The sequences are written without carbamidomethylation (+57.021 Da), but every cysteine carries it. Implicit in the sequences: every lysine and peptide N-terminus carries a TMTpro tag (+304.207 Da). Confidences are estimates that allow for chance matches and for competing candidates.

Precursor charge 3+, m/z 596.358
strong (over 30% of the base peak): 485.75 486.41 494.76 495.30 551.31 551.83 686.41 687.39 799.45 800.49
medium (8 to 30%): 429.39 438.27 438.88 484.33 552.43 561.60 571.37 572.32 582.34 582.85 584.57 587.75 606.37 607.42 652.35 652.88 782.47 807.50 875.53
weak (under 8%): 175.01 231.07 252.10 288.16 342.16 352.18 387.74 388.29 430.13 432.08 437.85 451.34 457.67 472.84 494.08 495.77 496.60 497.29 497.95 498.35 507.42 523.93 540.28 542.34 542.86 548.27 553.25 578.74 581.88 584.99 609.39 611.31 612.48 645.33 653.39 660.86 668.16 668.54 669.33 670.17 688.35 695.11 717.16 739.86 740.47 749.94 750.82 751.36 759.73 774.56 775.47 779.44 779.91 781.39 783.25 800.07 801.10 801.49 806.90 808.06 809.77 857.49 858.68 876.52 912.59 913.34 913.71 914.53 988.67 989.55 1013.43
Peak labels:
y4: 484.33
y5 +S: 571.37
y6 +D: 686.41
y7 +L: 799.45
y8 +L: 912.59
y9^2+ +T: 507.42
b3 +TSL: 606.37
b5 +PA: 774.56
b6 +T: 875.53
b6^2+: 438.27
b7 +L: 988.67
b7^2+: 494.76
b8^2+ +L: 551.31
b10^2+ +DS: 652.35
y7-NH3: 782.47
y11-H2O^2+: 582.34
b6-H2O: 857.49
b7-H2O^2+: 485.75
b3 isotope: 607.42
y6 isotope: 687.39
b5 isotope: 775.47
b6-H2O isotope: 858.68
b6 isotope: 876.52
b7 isotope: 989.55
Putative peptide: TSLPATLLDSPVLR (99%)
Calculated mass: 1786.0525 Da
Explained intensity: 48%
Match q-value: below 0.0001
Taxon: Streptomyces formicae

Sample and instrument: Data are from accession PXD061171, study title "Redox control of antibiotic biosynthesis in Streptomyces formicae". Sample source (organism): Streptomyces formicae. Experimental condition: material: whole-cell biomass; medium: SFM agar; time: 5 days growth. Proteins were proteolysed with trypsin. Peptides were fragmented with CID and the spectra were recorded on Orbitrap Eclipse. Fragment tolerance: 0.5 m/z.